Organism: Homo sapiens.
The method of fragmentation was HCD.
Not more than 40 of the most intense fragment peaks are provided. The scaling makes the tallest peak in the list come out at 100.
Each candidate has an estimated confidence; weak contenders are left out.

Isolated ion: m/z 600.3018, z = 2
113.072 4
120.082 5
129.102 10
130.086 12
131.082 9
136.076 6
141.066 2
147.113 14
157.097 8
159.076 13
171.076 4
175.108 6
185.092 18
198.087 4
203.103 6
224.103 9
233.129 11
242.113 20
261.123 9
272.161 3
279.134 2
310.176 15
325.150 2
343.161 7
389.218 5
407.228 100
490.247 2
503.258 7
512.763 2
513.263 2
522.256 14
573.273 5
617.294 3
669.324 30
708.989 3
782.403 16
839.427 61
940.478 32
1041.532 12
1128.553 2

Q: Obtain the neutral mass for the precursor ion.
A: The m/z less the proton mass (1.00728), all multiplied by 2, is 1198.589 Da.

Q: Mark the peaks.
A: 147.11 = y1 | 310.18 = y2 | 407.23 = y3 | 522.26 = y4 | 669.32 = y5 | 782.40 = y6 | 839.43 = y7 | 940.48 = y8 | 1041.53 = y9 | 1128.55 = y10 | 159.08 = b2 | 129.10 = y1-H2O | 130.09 = y1-NH3 | 389.22 = y3-H2O | 141.07 = b2-H2O | 242.11 = b3-H2O | 343.16 = b4-H2O | 513.26 = b6-H2O | 131.08 = a2 | 175.11 = TT-CO internal | 185.09 = TT-H2O internal | 203.10 = TT internal | 233.13 = PY-CO internal | 261.12 = PY internal | 272.16 = TGL internal | 120.08 = immonium F | 136.08 = immonium Y

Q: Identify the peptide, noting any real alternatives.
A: ASTTGLFDPYK
Certainty: 0.99

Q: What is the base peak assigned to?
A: m/z: 407.228 | Ion: y3 | Description: the last 3 residues (PYK), charge 1+

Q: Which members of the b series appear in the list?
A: b2.

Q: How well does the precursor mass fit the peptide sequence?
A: theoretical_mz=600.3008; error=+1.7 ppm.

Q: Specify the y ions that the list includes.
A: y1, y2, y3, y4, y5, y6, y7, y8, y9 and y10.